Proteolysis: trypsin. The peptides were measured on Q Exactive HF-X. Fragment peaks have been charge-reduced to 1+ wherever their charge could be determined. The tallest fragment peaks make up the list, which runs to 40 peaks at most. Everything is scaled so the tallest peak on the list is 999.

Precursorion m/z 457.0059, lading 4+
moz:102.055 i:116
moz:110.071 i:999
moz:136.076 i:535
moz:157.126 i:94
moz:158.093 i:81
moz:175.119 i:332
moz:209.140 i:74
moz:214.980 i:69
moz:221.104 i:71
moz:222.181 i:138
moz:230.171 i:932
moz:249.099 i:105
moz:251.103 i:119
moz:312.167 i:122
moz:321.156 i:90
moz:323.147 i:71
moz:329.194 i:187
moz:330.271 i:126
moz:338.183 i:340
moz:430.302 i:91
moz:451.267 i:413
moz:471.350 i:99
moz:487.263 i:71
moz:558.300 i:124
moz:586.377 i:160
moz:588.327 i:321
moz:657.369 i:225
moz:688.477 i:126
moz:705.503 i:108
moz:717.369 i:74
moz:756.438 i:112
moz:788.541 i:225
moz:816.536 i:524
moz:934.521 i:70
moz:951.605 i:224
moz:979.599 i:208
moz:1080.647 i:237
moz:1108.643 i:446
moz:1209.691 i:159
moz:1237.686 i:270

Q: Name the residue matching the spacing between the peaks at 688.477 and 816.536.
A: The peaks are 128.059 apart, matching glutamine (Q) with residue mass 128.059.

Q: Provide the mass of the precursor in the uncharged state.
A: It is 1823.994 Da, since (m/z − 1.00728) × 4 gives that value.

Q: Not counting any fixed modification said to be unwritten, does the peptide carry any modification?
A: The answer is yes: a TMT 6/10/11-plex tag on the N-terminus and a TMT 6/10/11-plex tag on K1.

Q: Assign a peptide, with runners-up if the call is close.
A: [+229.1629]-K[+229.1629]TQYEEHIYR
How sure: almost certain

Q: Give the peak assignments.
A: [(102.055, "Imm-E"), (110.071, "Imm-H"), (136.076, "Imm-Y"), (158.093, "y1-NH3"), (175.119, "y1"), (230.171, "intact tag"), (321.156, "y2-NH3"), (338.183, "y2"), (451.267, "y3"), (588.327, "y4"), (688.477, "b2"), (717.369, "y5"), (788.541, "a3"), (816.536, "b3"), (951.605, "a4"), (979.599, "b4"), (1080.647, "a5"), (1108.643, "b5"), (1209.691, "a6"), (1237.686, "b6")]

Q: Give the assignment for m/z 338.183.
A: m/z 338.183 is assigned as y2, that is, the last 2 residues (YR), charge 1+.

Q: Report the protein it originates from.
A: Paired amphipathic helix protein Sin3a (SIN3A, Q96ST3), residues 602 to 611.